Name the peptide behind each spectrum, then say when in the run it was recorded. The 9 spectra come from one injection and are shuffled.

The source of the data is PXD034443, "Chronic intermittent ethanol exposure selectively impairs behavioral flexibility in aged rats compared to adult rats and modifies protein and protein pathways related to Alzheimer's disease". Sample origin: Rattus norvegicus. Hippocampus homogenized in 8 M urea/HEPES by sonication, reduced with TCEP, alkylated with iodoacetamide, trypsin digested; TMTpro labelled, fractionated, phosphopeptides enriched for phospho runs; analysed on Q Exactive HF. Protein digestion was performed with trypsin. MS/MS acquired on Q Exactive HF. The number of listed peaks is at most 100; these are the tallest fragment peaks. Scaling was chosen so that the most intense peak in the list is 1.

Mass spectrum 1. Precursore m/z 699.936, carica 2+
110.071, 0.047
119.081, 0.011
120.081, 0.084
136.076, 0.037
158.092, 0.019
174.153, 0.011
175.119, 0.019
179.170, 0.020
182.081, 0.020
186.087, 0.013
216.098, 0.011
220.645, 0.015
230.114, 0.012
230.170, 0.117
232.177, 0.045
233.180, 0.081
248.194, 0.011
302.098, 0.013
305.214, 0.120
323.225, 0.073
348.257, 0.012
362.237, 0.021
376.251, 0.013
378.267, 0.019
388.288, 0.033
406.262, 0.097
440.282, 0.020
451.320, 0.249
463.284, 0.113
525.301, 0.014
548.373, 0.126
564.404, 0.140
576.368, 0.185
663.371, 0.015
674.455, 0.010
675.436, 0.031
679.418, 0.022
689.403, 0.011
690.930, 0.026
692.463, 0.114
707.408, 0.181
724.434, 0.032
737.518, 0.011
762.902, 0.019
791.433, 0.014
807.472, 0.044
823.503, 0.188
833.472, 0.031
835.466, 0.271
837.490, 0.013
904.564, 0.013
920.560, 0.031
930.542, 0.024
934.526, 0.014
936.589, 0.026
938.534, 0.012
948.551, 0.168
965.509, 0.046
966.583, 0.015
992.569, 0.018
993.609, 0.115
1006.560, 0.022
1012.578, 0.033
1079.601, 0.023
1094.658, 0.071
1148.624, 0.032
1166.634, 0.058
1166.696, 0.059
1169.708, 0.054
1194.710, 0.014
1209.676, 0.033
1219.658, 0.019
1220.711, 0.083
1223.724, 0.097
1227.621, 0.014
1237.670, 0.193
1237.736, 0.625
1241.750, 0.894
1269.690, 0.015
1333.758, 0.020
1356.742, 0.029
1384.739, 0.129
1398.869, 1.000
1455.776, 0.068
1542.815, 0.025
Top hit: [+304.2071]-TGIMQLK[+304.2071] (very high)
Assignments: y1 = 451.320; y2 = 564.404; y3 = 692.463; y4 = 823.503; y5 = 936.589; y6 = 993.609; b1 = 406.262; b2 = 463.284; b3 = 576.368; b4 = 707.408; b5 = 835.466; b6 = 948.551; y3-H2O = 674.455; y3-NH3 = 675.436; b4-H2O = 689.403; b6-H2O = 930.542; a1 = 378.267; a3 = 548.373; a4 = 679.418; a5 = 807.472; a6 = 920.560; prec-H2O²⁺ = 690.930; prec = 1398.869; tag ion = 305.214
Elution time: 62.9 minutes

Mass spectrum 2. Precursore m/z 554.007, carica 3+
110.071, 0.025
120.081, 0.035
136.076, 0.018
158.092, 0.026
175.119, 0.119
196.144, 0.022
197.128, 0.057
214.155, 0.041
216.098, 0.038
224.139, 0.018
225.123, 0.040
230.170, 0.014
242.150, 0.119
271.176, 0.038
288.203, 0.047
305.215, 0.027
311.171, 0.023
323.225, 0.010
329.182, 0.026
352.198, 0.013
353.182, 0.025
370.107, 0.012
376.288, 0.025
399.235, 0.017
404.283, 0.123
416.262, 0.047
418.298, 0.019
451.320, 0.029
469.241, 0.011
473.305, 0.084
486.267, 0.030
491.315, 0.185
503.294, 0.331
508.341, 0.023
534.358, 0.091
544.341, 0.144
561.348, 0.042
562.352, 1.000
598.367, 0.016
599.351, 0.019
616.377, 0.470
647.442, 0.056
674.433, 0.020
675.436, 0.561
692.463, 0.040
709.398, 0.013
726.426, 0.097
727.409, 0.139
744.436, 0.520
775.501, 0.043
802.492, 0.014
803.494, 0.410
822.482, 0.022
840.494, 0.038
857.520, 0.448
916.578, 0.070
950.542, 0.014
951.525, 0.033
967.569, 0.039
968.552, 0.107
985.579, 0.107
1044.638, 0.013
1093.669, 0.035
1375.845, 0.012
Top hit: [+304.2071]-VSALQLQLSQLR (very high)
Assignments: y1 = 175.119; y2 = 288.203; y3 = 416.262; y4 = 503.294; y5 = 616.377; y6 = 744.436; y7 = 857.520; y8 = 985.579; b1 = 404.283; b2 = 491.315; b3 = 562.352; b4 = 675.436; b5 = 803.494; b6 = 916.578; b7 = 1044.638; y1-NH3 = 158.092; y2-NH3 = 271.176; y3-NH3 = 399.235; y4-NH3 = 486.267; y5-H2O = 598.367; y5-NH3 = 599.351; y6-H2O = 726.426; y6-NH3 = 727.409; y7-NH3 = 840.494; y8-H2O = 967.569; y8-NH3 = 968.552; b2-H2O = 473.305; b3-H2O = 544.341; a1 = 376.288; a3 = 534.358; a4 = 647.442; a5 = 775.501; int(LQ-CO) = 214.155; int(SQ) = 216.098; int(LQ) = 242.150; int(QLS-H2O) = 311.171; int(QLS) = 329.182; tag ion = 305.215
Elution time: 81.5 minutes

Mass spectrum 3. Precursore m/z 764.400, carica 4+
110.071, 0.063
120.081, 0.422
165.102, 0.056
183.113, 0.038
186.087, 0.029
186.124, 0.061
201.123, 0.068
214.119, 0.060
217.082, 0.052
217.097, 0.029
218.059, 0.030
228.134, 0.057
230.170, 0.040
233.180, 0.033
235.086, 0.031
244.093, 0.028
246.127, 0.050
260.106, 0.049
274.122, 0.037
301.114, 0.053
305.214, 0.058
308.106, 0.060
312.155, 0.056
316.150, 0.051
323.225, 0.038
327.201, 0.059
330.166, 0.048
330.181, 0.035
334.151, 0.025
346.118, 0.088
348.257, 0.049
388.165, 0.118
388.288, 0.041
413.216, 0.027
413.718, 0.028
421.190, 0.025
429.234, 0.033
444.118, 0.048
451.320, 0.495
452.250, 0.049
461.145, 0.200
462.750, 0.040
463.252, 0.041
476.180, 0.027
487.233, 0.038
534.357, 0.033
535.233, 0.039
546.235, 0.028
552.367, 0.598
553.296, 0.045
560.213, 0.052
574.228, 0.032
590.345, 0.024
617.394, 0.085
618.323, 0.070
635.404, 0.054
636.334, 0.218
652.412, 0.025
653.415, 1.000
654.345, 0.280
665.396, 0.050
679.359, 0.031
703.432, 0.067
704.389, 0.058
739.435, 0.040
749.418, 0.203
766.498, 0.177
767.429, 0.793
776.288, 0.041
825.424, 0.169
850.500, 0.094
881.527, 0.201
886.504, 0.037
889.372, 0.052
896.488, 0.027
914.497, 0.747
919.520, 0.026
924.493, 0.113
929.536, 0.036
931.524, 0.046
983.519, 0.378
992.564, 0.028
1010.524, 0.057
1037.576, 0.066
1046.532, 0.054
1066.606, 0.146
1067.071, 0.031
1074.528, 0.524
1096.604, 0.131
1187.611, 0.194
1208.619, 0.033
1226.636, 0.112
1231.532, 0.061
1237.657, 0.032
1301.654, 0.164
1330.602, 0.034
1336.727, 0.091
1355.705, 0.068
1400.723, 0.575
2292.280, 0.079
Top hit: [+304.2071]-M[+15.9949]TTLFC[+57.0215]INVLSEVC[+57.0215]GQDITTK[+304.2071] (very high)
Assignments: y1 = 451.320; y2 = 552.367; y3 = 653.415; y4 = 766.498; y5 = 881.527; y7 = 1066.606; y8 = 1226.636; b1 = 452.250; b2 = 553.296; b3 = 654.345; b4 = 767.429; b5 = 914.497; b6 = 1074.528; b7 = 1187.611; b8 = 1301.654; b9 = 1400.723; y2-H2O = 534.357; y3-H2O = 635.404; y6-NH3 = 992.564; y8-H2O = 1208.619; b3-CH4SO = 590.345; b3-H2O = 636.334; b4-CH4SO = 703.432; b4-H2O = 749.418; b5-CH4SO = 850.500; b5-H2O = 896.488; b6-CH4SO = 1010.524; b8-CH4SO = 1237.657; b9-CH4SO = 1336.727; a4 = 739.435; a5 = 886.504; a6 = 1046.532; int(LS-H2O) = 183.113; int(GQ) = 186.087; int(NV-CO) = 186.124; int(LS) = 201.123; int(NV) = 214.119; int(SE) = 217.082; int(C[+57.0215]G) = 218.059; int(IN) = 228.134; int(QD) = 244.093; int(C[+57.0215]I-CO) = 246.127; int(VC[+57.0215]) = 260.106; int(C[+57.0215]I) = 274.122; int(GQD) = 301.114; int(FC[+57.0215]) = 308.106; int(LSE-H2O) = 312.155; int(SEV) = 316.150; int(INV) = 327.201; int(LSE) = 330.166; int(C[+57.0215]GQ) = 346.118; int(C[+57.0215]IN) = 388.165; int(LFC[+57.0215]) = 421.190; int(VLSE) = 429.234; int(C[+57.0215]GQD) = 461.145; int(TTLF) = 463.252; int(SEVC[+57.0215]) = 476.180; int(C[+57.0215]INV) = 487.233; int(FC[+57.0215]IN) = 535.233; imm. F = 120.081; tag ion = 305.214
Elution time: 97.0 minutes

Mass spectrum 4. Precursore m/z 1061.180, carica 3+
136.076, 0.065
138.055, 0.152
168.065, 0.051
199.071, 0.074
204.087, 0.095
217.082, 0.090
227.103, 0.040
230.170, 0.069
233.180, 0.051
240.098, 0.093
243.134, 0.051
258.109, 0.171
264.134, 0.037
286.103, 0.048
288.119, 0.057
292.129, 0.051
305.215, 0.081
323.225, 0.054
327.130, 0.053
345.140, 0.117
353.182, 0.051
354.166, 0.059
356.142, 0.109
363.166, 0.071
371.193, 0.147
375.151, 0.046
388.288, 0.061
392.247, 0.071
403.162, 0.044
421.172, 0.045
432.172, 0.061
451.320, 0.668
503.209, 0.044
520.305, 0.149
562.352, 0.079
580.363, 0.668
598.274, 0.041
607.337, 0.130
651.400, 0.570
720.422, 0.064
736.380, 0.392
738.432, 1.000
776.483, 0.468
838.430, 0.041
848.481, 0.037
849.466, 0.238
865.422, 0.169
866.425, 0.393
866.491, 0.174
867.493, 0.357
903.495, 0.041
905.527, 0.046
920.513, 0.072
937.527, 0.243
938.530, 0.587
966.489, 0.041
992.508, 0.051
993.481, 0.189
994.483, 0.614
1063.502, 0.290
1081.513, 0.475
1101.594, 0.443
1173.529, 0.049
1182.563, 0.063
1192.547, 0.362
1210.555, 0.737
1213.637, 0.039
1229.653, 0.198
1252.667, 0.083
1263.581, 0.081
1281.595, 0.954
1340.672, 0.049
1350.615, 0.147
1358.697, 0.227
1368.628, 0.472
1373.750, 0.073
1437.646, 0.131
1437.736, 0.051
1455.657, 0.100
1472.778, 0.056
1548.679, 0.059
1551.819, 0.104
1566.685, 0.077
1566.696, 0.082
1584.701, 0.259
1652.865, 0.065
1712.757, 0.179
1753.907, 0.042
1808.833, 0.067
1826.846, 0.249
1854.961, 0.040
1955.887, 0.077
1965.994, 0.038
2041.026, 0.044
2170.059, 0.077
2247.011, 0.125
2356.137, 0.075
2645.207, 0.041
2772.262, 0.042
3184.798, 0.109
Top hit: [+304.2071]-SQSEEQSEASSEQLEQYAQSAEK[+304.2071] (very high)
Assignments: y1 = 451.320; y2 = 580.363; y3 = 651.400; y4 = 738.432; y5 = 866.491; y6 = 937.527; b1 = 392.247; b2 = 520.305; b3 = 607.337; b4 = 736.380; b5 = 865.422; b6 = 993.481; y2-H2O = 562.352; y4-H2O = 720.422; y5-H2O = 848.481; y5-NH3 = 849.466; y9-NH3 = 1340.672; y21-NH3 = 2645.207; y22-H2O = 2772.262; b12-NH3 = 1566.685; int(SEA) = 288.119; int(QSE-H2O) = 327.130; int(QSE) = 345.140; int(EQL-H2O) = 353.182; int(QYA) = 363.166; int(EQL) = 371.193; int(SEAS) = 375.151; int(EQY-H2O) = 403.162; int(EQY) = 421.172; int(SSEQ) = 432.172; imm. Y = 136.076; tag ion = 305.215
Elution time: 60.7 minutes

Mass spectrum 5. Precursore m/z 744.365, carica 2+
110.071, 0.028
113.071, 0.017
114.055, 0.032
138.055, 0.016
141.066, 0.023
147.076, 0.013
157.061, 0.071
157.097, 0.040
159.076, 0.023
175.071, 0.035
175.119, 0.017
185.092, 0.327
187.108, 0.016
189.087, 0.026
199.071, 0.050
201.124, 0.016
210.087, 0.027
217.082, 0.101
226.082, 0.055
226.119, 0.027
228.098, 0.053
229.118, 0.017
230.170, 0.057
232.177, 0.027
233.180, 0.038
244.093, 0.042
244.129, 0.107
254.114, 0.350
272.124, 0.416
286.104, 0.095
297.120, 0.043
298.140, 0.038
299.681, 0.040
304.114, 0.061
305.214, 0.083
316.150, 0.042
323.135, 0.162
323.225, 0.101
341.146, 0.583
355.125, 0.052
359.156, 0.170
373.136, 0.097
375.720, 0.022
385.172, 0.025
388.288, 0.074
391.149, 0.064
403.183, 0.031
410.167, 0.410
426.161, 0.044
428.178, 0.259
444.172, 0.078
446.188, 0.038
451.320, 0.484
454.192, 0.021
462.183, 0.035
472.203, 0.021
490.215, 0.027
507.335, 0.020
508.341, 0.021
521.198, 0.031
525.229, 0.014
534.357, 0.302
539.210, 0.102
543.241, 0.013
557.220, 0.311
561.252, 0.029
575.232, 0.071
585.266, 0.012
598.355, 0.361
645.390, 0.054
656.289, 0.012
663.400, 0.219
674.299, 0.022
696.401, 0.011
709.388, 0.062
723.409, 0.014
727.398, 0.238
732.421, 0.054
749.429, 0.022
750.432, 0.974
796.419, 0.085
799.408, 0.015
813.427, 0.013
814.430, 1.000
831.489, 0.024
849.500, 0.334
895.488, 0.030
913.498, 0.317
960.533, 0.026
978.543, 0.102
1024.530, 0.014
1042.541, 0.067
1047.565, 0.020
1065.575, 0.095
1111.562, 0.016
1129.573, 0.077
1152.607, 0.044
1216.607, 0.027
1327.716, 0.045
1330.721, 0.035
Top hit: [+42.0106]-AASSSEVSEM[+15.9949]K[+304.2071] (very high)
Assignments: y1 = 451.320; y2 = 598.355; y3 = 727.398; y4 = 814.430; y5 = 913.498; y6 = 1042.541; y7 = 1129.573; y8 = 1216.607; b1 = 114.055; b2 = 185.092; b3 = 272.124; b4 = 359.156; b5 = 446.188; b6 = 575.232; b7 = 674.299; y2-CH4SO = 534.357; y3-CH4SO = 663.400; y3-H2O = 709.388; y4-CH4SO = 750.432; y4-H2O = 796.419; y5-CH4SO = 849.500; y5-H2O = 895.488; y6-CH4SO = 978.543; y6-H2O = 1024.530; y7-CH4SO = 1065.575; y7-H2O = 1111.562; y8-CH4SO = 1152.607; b3-H2O = 254.114; b4-H2O = 341.146; b5-H2O = 428.178; b6-H2O = 557.220; b7-H2O = 656.289; a2 = 157.097; a3 = 244.129; int(AS-H2O) = 141.066; int(SS-CO) = 147.076; int(SS-H2O) = 157.061; int(AS) = 159.076; int(SS) = 175.071; int(VS) = 187.108; int(SE-CO) = 189.087; int(SE-H2O) = 199.071; int(EV-CO) = 201.124; int(SE) = 217.082; int(EV) = 229.118; int(SSE-H2O) = 286.104; int(SEV-H2O) = 298.140; int(SSE) = 304.114; int(SEV) = 316.150; int(SSSE) = 391.149; int(SSEV) = 403.183; tag ion = 305.214
Elution time: 37.1 minutes

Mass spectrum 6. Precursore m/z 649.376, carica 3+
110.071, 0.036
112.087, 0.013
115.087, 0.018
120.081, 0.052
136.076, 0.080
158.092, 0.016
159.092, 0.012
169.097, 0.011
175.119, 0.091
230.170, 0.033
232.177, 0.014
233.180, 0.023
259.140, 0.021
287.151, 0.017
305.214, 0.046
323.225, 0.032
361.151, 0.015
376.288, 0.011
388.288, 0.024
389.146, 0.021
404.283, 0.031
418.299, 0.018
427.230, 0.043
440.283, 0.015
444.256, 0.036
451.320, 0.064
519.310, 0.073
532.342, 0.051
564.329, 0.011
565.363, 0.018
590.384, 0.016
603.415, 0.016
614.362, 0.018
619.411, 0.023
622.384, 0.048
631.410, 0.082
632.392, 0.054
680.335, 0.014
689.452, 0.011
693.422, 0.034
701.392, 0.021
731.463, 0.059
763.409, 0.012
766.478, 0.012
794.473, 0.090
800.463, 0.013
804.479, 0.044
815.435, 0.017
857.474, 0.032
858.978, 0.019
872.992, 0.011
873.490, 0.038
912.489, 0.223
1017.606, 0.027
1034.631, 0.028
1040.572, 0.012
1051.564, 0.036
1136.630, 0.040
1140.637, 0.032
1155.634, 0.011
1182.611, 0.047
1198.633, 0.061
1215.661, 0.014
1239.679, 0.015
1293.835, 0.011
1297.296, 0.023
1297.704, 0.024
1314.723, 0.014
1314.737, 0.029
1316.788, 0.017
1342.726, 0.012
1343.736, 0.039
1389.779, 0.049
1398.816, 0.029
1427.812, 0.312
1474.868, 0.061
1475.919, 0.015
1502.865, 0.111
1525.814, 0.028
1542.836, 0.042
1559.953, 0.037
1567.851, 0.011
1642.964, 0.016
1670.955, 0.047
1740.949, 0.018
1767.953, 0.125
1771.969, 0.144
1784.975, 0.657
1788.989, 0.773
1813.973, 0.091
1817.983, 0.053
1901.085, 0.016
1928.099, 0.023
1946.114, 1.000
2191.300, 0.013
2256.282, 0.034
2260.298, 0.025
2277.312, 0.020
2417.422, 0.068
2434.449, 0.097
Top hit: [+304.2071]-VDLVFRPNSGLPATR (very high)
Assignments: y1 = 175.119; y4 = 444.256; y6 = 614.362; y7 = 701.392; y8 = 815.435; y9 = 912.489; y11 = 1215.661; y12 = 1314.723; y13 = 1427.812; y14 = 1542.836; b1 = 404.283; b2 = 519.310; b3 = 632.392; b4 = 731.463; b6 = 1034.631; b10 = 1389.779; b11 = 1502.865; b12²⁺ = 800.463; b13 = 1670.955; y1-NH3 = 158.092; y2-NH3 = 259.140; y4-NH3 = 427.230; y10-NH3 = 1051.564; y11-NH3 = 1198.633; y12-NH3 = 1297.704; y14-NH3 = 1525.814; y14-NH3²⁺ = 763.409; b6-NH3 = 1017.606; b9-H2O = 1314.737; a1 = 376.288; a11 = 1474.868; a13 = 1642.964; prec = 1946.114; imm. R-NH3 = 112.087; imm. F = 120.081; tag ion = 305.214
Elution time: 67.1 minutes

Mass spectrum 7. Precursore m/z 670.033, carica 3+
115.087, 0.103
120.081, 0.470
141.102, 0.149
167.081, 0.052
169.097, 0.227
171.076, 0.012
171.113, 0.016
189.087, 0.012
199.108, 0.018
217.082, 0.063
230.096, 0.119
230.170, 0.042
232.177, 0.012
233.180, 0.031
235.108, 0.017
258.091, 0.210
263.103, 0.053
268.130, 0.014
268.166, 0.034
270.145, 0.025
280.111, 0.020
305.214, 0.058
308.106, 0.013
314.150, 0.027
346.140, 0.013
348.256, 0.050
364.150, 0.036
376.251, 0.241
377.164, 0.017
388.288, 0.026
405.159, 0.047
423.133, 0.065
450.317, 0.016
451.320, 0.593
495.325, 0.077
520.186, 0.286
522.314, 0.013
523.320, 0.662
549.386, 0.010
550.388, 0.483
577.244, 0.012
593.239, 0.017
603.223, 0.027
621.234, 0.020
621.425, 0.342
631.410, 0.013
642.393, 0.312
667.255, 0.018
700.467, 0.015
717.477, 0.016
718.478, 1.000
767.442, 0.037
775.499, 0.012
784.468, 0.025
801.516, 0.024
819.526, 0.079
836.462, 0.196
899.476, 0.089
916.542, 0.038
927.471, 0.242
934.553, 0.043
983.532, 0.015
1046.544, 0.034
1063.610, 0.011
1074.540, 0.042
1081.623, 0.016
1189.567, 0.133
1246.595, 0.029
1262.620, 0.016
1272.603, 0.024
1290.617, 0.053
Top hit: [+304.2071]-AFFPC[+57.0215]FDTPAVK[+304.2071] (very high)
Assignments: y1 = 451.320; y2 = 550.388; y3 = 621.425; y4 = 718.478; y5 = 819.526; y6 = 934.553; y7 = 1081.623; b1 = 376.251; b2 = 523.320; b4 = 767.442; b5 = 927.471; b6 = 1074.540; b7 = 1189.567; b8 = 1290.617; y4-H2O = 700.467; y5-H2O = 801.516; y6-H2O = 916.542; y7-H2O = 1063.610; b8-H2O = 1272.603; a1 = 348.256; a2 = 495.325; a3 = 642.393; a5 = 899.476; a6 = 1046.544; a8 = 1262.620; int(PA-CO) = 141.102; int(PA) = 169.097; int(AV) = 171.113; int(DT-CO) = 189.087; int(TP) = 199.108; int(DT) = 217.082; int(PC[+57.0215]-CO) = 230.096; int(FD-CO) = 235.108; int(PC[+57.0215]) = 258.091; int(FD) = 263.103; int(PAV) = 268.166; int(TPA) = 270.145; int(C[+57.0215]F-CO) = 280.111; int(C[+57.0215]F) = 308.106; int(FDT-H2O) = 346.140; int(FDT) = 364.150; int(FPC[+57.0215]) = 405.159; int(C[+57.0215]FD) = 423.133; int(PC[+57.0215]FD) = 520.186; int(PC[+57.0215]FDT) = 621.234; imm. F = 120.081; tag ion = 305.214
Elution time: 88.4 minutes

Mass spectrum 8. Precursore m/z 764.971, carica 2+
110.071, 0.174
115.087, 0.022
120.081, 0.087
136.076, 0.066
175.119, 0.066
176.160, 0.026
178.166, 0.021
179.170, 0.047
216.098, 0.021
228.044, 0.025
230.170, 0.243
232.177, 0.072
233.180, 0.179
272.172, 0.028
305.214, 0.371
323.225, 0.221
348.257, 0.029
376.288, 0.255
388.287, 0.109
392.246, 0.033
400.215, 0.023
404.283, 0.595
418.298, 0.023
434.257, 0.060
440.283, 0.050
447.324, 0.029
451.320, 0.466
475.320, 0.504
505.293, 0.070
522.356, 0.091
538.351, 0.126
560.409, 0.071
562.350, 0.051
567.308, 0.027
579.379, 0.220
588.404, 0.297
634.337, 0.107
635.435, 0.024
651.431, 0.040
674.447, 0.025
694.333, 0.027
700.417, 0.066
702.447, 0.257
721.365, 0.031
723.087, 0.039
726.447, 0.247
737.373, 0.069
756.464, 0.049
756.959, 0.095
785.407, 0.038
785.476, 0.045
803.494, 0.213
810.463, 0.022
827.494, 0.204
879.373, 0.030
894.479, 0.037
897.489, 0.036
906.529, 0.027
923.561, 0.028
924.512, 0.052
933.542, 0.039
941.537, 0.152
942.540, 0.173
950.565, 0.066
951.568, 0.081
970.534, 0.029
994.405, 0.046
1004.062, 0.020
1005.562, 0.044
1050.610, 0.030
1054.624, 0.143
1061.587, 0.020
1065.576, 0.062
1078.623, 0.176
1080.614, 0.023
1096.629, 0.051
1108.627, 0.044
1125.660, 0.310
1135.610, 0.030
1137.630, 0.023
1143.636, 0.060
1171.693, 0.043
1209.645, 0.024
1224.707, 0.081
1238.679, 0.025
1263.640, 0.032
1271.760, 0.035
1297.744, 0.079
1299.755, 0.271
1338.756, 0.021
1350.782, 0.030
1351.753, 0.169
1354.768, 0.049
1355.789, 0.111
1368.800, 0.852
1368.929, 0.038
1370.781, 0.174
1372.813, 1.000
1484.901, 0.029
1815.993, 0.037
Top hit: [+304.2071]-VAINTFQK[+304.2071] (very high)
Assignments: y1 = 451.320; y2 = 579.379; y3 = 726.447; y4 = 827.494; y5 = 941.537; y6 = 1054.624; y7 = 1125.660; b1 = 404.283; b2 = 475.320; b3 = 588.404; b4 = 702.447; b5 = 803.494; b6 = 950.565; b7 = 1078.623; y2-NH3 = 562.350; y4-NH3 = 810.463; y5-NH3 = 924.512; y7-NH3 = 1108.627; b6-NH3 = 933.542; b7-NH3 = 1061.587; a1 = 376.288; a2 = 447.324; a3 = 560.409; prec-NH3²⁺ = 756.464; int(NT) = 216.098; imm. F = 120.081; tag ion = 305.214; y5 isotope = 942.540
Elution time: 62.1 minutes

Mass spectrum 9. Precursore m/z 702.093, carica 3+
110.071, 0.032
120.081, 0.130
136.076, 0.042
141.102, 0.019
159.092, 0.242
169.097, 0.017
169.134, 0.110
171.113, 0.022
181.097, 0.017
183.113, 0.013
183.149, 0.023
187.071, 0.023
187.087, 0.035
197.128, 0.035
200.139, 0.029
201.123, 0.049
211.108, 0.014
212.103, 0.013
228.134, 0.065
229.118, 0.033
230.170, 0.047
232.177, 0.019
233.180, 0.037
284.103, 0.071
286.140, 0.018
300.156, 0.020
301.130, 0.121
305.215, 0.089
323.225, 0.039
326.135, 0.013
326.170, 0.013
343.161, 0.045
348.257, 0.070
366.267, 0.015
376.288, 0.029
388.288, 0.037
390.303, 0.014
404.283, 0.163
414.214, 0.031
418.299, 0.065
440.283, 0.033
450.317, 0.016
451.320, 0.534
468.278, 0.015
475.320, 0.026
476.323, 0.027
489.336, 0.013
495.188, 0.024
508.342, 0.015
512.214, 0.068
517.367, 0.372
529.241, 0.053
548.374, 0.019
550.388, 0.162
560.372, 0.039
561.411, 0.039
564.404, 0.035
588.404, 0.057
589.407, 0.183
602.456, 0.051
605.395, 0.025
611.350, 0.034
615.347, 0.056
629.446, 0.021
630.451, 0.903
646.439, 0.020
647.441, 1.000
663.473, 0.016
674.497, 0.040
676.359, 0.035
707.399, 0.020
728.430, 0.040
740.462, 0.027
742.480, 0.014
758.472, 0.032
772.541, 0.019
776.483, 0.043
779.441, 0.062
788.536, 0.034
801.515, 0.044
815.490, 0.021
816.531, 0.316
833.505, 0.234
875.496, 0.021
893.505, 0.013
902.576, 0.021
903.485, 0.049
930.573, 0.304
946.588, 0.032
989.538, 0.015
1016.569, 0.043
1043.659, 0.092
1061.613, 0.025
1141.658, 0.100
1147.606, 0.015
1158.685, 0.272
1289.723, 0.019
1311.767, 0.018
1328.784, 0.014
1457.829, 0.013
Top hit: [+304.2071]-VLIWNLDIGEPVK[+304.2071] (very high)
Assignments: y1 = 451.320; y2 = 550.388; y3 = 647.441; y4 = 776.483; y5 = 833.505; y6 = 946.588; y7 = 1061.613; b1 = 404.283; b2 = 517.367; b3 = 630.451; b4 = 816.531; b5 = 930.573; b6 = 1043.659; b7 = 1158.685; b9 = 1328.784; b10 = 1457.829; y4-H2O = 758.472; y5-H2O = 815.490; b7-NH3 = 1141.658; b9-NH3 = 1311.767; a1 = 376.288; a3 = 602.456; a4 = 788.536; a5 = 902.576; int(PV-CO) = 169.134; int(IG) = 171.113; int(GE) = 187.071; int(PV) = 197.128; int(NL-CO) = 200.139; int(LD-CO) = 201.123; int(NL) = 228.134; int(LD) = 229.118; int(DIG) = 286.140; int(IGE) = 300.156; int(WN) = 301.130; int(EPV) = 326.170; int(NLD) = 343.161; int(IWN) = 414.214; int(WNLD) = 529.241; imm. W = 159.092; tag ion = 305.215
Elution time: 98.6 minutes